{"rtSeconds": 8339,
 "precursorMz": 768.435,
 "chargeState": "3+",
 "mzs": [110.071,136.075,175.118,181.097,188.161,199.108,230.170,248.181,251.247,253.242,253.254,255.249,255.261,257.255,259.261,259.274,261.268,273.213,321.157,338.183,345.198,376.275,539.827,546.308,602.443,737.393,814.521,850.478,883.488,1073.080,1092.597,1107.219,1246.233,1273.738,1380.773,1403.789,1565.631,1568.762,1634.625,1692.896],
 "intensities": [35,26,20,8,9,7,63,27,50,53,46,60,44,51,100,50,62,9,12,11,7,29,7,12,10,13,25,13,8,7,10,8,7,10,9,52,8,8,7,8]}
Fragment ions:
y1	175.118
y2	338.183
y6	737.393
y7	850.478
y9	1092.597
y12	1403.789
b4	546.308
y2-NH3	321.157
a1	273.213
imm(Y)	136.075
tag ion	230.170
Peptide: [TMT6plex]-AGTSPTRPTLELIAQSLYR (confidence 0.90)
Chemical formula: C99[13C]4H172N27[15N]O31
Theoretical neutral mass: 2302.2848 Da
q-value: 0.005
Species: Mytilus galloprovincialis
Specificity: one end was not made by the enzyme
Order taken from the database: A1-S4, P5-R7, P8-L10, E11-L12, A14-L17

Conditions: The sample was taken from Mytilus galloprovincialis. enzyme=trypsin. Recorded on LTQ Orbitrap Elite.